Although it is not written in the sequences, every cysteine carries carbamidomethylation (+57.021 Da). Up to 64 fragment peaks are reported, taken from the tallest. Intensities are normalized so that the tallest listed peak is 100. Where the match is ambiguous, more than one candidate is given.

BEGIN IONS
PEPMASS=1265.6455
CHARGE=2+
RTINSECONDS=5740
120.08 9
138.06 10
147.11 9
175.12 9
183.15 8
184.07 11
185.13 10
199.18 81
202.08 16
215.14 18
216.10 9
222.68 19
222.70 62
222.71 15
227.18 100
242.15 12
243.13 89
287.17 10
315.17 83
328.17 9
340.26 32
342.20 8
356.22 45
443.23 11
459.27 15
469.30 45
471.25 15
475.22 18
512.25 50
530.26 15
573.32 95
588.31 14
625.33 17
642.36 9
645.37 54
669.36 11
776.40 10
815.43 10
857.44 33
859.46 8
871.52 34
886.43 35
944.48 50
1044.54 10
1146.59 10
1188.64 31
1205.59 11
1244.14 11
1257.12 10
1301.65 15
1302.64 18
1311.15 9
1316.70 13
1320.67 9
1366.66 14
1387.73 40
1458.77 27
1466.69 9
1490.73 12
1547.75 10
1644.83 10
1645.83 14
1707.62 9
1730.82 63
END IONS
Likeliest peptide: [Carbamyl]-SALQSINEWAAQTTDGKLPEVTK
P(correct): 99%
PTMs: carbamylation on the N-terminus
Chemical formula: C109H176N30O39
Calculated mass: 2529.2711 Da
Precursor mass error: +2.1 ppm
Share of listed intensity explained: 36%
Source protein: Serpin H1 (SERPINH1, P50454)
Protein's organism: Homo sapiens
Observed mass: 2529.276 Da
Interpreted peaks: 147.11 (y(1)), 573.32 (y(5)), 871.52 (y(8)), 1188.64 (y(11)), 1316.70 (y(12)), 1387.73 (y(13)), 1458.77 (y(14)), 944.48 (y(17)++), 1044.54 (y(19)++), 202.08 (b(2)), 315.17 (b(3)), 443.23 (b(4)), 530.26 (b(5)), 886.43 (b(8)), 184.07 (b(2)-H2O), 512.25 (b(5)-H2O), 625.33 (b(6)-H2O), 287.17 (a(3)), 1257.12 (precursor-NH3++)

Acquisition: organism=Homo sapiens. The sample: material: kidney tissue; method: LC-MS/MS, Q Exactive HF. The digest was prepared with trypsin. Fragmentation method: HCD.